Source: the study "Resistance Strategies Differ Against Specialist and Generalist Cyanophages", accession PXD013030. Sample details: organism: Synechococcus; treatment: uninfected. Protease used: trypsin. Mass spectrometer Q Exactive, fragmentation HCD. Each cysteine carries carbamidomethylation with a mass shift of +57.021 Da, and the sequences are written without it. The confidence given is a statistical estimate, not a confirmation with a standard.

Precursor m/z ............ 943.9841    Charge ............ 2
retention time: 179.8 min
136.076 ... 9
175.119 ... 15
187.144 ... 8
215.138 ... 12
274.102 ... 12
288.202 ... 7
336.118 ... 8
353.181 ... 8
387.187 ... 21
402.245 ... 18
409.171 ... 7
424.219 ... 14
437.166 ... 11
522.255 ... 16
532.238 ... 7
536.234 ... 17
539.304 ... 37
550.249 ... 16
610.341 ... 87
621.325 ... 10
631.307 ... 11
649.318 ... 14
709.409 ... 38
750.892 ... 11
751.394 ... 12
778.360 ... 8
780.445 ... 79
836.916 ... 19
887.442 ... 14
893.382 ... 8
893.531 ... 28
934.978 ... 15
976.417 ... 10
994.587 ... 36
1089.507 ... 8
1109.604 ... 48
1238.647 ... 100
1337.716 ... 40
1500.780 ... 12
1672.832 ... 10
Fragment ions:
y1 +R: 175.119
y2 +L: 288.202
y3 +N: 402.245
y4 +H: 539.304
y5 +A: 610.341
y6 +V: 709.409
y7 +A: 780.445
y8 +I: 893.531
y10 +DT: 1109.604
y11 +E: 1238.647
y12 +V: 1337.716
y13 +Y: 1500.780
y13++: 750.892
y15 +GD: 1672.832
y15++: 836.916
y16++ +T: 887.442
b2 +LT: 215.138
b4 +GD: 387.187
b5 +Y: 550.249
b6 +V: 649.318
b7 +E: 778.360
b8 +D: 893.382
b5-H2O: 532.238
b6-H2O: 631.307
b9-H2O: 976.417
b10-H2O: 1089.507
a2: 187.144
a5: 522.255
a6: 621.325
parent-H2O++: 934.978
internal TGD: 274.102
internal GDY: 336.118
internal TGDY: 437.166
imm(Y): 136.076
y13++ iso1: 751.394
Suggested sequence: LTGDYVEDTIAVAHNLR
How sure: confident, 99%
Bonds covered: 15 of 16; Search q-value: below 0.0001; Precursor neutral mass: 1885.954 Da; Order not fixed by the main ion series: G3-D4